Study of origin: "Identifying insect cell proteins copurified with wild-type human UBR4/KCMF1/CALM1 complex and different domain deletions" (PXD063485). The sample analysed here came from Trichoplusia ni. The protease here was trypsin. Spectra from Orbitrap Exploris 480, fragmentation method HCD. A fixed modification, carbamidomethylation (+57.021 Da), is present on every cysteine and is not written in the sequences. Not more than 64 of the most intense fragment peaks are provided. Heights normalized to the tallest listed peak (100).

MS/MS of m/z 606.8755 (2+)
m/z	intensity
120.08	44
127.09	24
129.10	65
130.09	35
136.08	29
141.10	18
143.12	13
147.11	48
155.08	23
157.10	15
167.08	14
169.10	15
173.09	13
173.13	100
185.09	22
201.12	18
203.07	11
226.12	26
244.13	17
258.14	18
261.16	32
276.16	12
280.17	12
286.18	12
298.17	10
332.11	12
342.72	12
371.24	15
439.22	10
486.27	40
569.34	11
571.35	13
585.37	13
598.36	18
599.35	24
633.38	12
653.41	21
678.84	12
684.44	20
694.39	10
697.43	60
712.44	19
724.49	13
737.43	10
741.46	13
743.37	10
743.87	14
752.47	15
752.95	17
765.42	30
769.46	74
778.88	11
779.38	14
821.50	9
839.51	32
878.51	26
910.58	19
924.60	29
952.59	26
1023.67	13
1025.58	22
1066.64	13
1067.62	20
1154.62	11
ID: (+43.01)-LRILNVSLNK
Reliability: 65%
Measured neutral mass: 1211.736 Da
Fragment assignments: a1 = 129.10, y1-NH3 = 130.09, y1 = 147.11, b1 = 157.10, y2-NH3 = 244.13, y2 = 261.16, p-NH3++ = 598.36, b5 = 653.41, y7-H2O = 769.46, b7-H2O = 821.50, b7 = 839.51, a8 = 924.60, b8 = 952.59, b9 = 1066.64